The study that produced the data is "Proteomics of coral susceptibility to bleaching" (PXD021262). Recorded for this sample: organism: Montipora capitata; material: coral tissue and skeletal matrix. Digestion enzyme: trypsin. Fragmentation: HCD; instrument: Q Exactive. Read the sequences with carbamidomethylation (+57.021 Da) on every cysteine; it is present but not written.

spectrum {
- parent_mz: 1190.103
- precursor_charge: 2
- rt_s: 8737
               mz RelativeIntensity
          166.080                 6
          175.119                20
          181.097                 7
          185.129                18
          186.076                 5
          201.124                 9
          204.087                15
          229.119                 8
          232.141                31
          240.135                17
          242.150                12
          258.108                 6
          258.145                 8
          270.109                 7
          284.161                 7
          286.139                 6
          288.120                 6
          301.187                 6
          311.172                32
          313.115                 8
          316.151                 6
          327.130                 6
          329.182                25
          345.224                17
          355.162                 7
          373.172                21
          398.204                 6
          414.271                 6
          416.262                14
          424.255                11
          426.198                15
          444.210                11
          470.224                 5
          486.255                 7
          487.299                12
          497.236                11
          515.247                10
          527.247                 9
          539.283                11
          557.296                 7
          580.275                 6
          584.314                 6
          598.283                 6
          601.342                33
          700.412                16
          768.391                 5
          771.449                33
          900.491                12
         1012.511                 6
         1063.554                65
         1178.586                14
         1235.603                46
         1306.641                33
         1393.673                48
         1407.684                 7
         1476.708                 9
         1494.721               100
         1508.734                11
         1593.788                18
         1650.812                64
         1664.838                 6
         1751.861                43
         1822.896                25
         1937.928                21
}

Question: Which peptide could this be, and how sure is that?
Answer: AIGSIDASGVTSAADYEAVNAAIGR
Certainty: good

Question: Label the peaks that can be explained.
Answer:
y1: 175.119
b2: 185.129
internal SI: 201.124
internal ID: 229.119
y2: 232.141
internal IGS-H2O: 240.135
b3: 242.150
internal AAD: 258.108
internal IGS: 258.145
a4: 301.187
b4-H2O: 311.172
internal SID: 316.151
b4: 329.182
y3: 345.224
internal GSID: 373.172
y4: 416.262
b5-H2O: 424.255
y5: 487.299
b6-H2O: 539.283
b6: 557.296
y6-NH3: 584.314
y6: 601.342
y7: 700.412
y8: 771.449
y9: 900.491
y10: 1063.554
y11: 1178.586
y14: 1407.684
y15: 1508.734
y17: 1664.838
y18: 1751.861
y19: 1822.896
y20: 1937.928

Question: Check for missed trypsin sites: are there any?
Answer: The peptide contains none.

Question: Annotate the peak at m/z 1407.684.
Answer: The peak at m/z 1407.684 is y14: the last 14 residues (SAADYEAVNAAIGR), charge 1+.

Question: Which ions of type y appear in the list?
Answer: y1, y2, y3, y4, y5, y6, y7, y8, y9, y10, y11, y14, y15, y17, y18, y19 and y20.